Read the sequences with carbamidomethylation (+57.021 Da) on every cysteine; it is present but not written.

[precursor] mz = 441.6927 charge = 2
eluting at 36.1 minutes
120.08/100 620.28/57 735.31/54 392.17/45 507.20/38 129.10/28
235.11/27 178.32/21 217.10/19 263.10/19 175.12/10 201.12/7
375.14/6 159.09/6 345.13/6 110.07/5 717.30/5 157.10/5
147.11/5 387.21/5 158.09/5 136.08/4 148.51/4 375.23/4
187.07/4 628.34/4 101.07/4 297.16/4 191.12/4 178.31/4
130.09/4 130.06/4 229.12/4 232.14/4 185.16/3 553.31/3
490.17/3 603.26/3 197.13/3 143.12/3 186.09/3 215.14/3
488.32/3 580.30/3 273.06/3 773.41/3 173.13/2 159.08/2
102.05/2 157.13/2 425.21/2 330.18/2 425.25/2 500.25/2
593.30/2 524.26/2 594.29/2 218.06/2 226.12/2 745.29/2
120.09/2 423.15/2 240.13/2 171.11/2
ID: FDLDCGR
Certainty: 99%
Modified residues: only the fixed ones | Calculated monoisotopic mass: 881.3702 Da | Bonds covered: 6 of 6 | Precursor neutral mass: 881.371 Da
Peak assignments: 175.12 [y1] | 232.14 [y2] | 392.17 [y3] | 507.20 [y4] | 620.28 [y5] | 735.31 [y6] | 263.10 [b2] | 158.09 [y1-NH3] | 375.14 [y3-NH3] | 490.17 [y4-NH3] | 603.26 [y5-NH3] | 717.30 [y6-H2O] | 235.11 [a2] | 201.12 [internal DL-CO] | 218.06 [internal CG] | 229.12 [internal DL] | 120.08 [Imm-F]

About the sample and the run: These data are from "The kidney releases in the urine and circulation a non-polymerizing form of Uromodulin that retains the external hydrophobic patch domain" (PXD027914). The peptides come from proteins digested with trypsin. For these spectra the fragmentation method was HCD.